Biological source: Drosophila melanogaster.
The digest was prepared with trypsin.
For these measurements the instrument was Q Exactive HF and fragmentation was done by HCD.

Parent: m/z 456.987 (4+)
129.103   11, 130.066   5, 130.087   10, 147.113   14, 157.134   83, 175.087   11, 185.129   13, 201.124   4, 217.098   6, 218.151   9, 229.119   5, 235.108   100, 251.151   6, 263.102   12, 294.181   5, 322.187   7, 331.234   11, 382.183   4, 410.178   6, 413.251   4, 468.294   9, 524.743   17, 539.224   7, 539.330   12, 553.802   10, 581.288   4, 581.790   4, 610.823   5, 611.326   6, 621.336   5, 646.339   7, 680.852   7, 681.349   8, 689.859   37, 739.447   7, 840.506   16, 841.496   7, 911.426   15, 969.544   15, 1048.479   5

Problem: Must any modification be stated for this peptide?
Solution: No, nothing to report.

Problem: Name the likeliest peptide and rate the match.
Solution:
- AIDFSANHETSLAHLAK	confident

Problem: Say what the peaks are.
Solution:
- int(FS), 235.108
- a2, 157.134
- y13^2, 689.859
- y9, 969.544
- y1, 147.113
- b2, 185.129
- y5, 539.330
- int(DF), 263.102
- y1-18, 129.103
- y3, 331.234
- y10^2, 553.802
- y1-17, 130.087
- y4, 468.294
- y2, 218.151
- y13-17^2, 681.349
- y12^2, 646.339
- int(LAH), 322.187
- y7, 739.447
- y13-18^2, 680.852
- y11^2 M+1, 611.326
- int(HL), 251.151
- int(FS-18), 217.098
- int(SANH), 410.178
- int(ID), 229.119
- y11^2, 610.823
- y2-17, 201.124